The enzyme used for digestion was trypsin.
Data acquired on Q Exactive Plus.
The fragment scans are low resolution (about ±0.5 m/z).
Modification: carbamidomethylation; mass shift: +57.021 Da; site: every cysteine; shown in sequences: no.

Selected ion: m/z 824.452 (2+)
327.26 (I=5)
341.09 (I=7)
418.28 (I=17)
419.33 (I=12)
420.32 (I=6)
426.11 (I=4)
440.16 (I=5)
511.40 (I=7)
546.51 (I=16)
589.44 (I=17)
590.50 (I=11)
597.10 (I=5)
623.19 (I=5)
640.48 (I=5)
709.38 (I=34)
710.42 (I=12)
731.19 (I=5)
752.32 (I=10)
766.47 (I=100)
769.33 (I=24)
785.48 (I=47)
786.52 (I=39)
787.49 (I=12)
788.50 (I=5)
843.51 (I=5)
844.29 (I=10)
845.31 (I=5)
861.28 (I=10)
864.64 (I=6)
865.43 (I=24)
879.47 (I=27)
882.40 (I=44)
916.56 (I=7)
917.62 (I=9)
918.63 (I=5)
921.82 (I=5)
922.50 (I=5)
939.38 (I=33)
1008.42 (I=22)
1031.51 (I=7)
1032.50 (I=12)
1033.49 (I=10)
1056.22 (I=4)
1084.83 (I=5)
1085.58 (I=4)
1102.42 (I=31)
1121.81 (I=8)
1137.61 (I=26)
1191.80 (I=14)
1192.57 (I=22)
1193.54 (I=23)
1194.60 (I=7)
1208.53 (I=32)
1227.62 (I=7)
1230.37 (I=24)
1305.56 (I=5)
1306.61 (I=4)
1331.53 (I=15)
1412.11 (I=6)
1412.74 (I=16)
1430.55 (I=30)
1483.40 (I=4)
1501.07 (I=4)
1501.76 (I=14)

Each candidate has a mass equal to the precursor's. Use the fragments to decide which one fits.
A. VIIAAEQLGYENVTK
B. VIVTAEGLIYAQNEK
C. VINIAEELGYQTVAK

Answer: C, VINIAEELGYQTVAK. Matched b and y fragment ions: 3 for A, 4 for B and 20 for C.

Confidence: 0.99
Peak labels:
b3: 327.26
y4: 418.28
b5: 511.40
y5: 546.51
b6-NH3: 623.19
b6: 640.48
y6: 709.38
y6 M+1: 710.42
b7-NH3: 752.32
y7: 766.47
b7: 769.33
y8-H2O: 861.28
b8-NH3: 865.43
y8: 879.47
b8: 882.40
b9-NH3: 922.50
b9: 939.38
y9: 1008.42
b10-NH3: 1085.58
b10: 1102.42
y10: 1137.61
y11: 1208.53
b11: 1230.37
b12: 1331.53
b13-H2O: 1412.74
b13: 1430.55
b14: 1501.76